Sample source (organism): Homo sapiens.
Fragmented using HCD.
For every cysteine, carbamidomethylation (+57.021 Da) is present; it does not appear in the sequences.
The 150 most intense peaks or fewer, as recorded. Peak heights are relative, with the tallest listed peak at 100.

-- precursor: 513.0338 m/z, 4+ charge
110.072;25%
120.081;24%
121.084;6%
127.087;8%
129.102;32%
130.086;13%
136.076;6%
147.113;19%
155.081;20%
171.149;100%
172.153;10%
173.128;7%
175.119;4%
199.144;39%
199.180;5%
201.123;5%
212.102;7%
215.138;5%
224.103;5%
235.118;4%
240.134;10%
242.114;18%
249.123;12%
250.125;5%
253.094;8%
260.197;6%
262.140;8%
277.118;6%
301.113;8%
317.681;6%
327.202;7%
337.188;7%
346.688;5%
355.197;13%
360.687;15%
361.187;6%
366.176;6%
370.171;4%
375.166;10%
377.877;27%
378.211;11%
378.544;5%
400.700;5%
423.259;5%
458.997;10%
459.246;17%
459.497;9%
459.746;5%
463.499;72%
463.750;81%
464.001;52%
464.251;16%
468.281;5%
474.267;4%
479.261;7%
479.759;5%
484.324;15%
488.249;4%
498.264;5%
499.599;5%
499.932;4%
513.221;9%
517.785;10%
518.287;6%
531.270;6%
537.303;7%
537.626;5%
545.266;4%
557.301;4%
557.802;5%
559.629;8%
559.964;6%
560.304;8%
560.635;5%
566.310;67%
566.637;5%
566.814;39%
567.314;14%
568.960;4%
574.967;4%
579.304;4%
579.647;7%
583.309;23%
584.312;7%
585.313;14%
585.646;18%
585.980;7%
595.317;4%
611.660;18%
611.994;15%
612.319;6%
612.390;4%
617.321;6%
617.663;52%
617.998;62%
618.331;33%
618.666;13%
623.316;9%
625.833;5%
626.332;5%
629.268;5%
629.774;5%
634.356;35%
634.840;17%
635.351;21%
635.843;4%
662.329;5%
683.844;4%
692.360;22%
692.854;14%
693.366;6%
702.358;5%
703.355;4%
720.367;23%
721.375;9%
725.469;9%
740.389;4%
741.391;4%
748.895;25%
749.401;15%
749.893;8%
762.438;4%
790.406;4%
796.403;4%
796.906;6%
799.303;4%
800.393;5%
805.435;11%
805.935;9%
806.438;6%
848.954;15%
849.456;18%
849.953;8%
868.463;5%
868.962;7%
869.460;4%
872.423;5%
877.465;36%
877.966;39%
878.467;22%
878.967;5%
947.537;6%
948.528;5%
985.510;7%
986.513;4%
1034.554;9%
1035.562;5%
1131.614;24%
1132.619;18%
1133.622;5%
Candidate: VVPGSLIDHPSGQKPNYIK (secure, 99%)
PTMs: none
Formula: C93H149N25O27
From protein: Protein SEC13 homolog (SEC13, P55735)
Organism: Homo sapiens
Order not shown by the fragments: G12-K14
Ions assigned: 147.11 y1 +K, 260.20 y2 +I, 423.26 y3 +Y, 537.30 y4 +N, 634.36 y5 +P, 317.68 y5^2+, 947.54 y8 +GQK, 474.27 y8^2+, 1034.55 y9 +S, 517.79 y9^2+, 1131.61 y10 +P, 566.31 y10^2+, 377.88 y10^3+, 634.84 y11^2+ +H, 692.36 y12^2+ +D, 748.90 y13^2+ +I, 499.60 y13^3+, 805.44 y14^2+ +L, 848.95 y15^2+ +S, 877.47 y16^2+ +G, 585.31 y16^3+, 617.66 y17^3+ +P, 463.50 y17^4+, 199.14 b2 +VV, 129.10 y1-H2O, 130.09 y1-NH3, 557.30 y10-H2O^2+, 557.80 y10-NH3^2+, 625.83 y11-H2O^2+, 683.84 y12-NH3^2+, 740.39 y13-NH3^2+, 868.46 y16-H2O^2+, 171.15 a2, 127.09 internal-PG-CO, 155.08 internal-PG, 173.13 internal-SL-CO, 201.12 internal-SL, 212.10 internal-PN, 224.10 internal-PGS-H2O, 235.12 internal-HP, 242.11 internal-PGS, 253.09 internal-DH, 355.20 internal-PGSL, 366.18 internal-IDH, 370.17 internal-PSGQ, 375.17 internal-PNY, 468.28 internal-PGSLI, 479.26 internal-LIDH, 488.25 internal-PNYI, 498.26 internal-PSGQK, 583.31 internal-PGSLID, 595.32 internal-PSGQKP, 110.07 imm. H, 136.08 imm. Y, 172.15 a2 13C, 378.21 y10^3+ 13C, 378.54 y10^3+ 13C2, 463.75 y17^4+ 13C, 464.00 y17^4+ 13C2, 464.25 y17^4+ 13C3, 499.93 y13^3+ 13C, 518.29 y9^2+ 13C, 566.81 y10^2+ 13C, 567.31 y10^2+ 13C2, 584.31 internal-PGSLID 13C, 585.65 y16^3+ 13C, 585.98 y16^3+ 13C2, 618.00 y17^3+ 13C, 618.33 y17^3+ 13C2, 618.67 y17^3+ 13C3, 626.33 y11-H2O^2+ 13C, 749.40 y13^2+ 13C, 805.94 y14^2+ 13C, 806.44 y14^2+ 13C2, 849.46 y15^2+ 13C, 849.95 y15^2+ 13C2, 868.96 y16-H2O^2+ 13C, 869.46 y16-H2O^2+ 13C2, 877.97 y16^2+ 13C, 878.47 y16^2+ 13C2, 878.97 y16^2+ 13C3, 1035.56 y9 13C, 1132.62 y10 13C, 1133.62 y10 13C2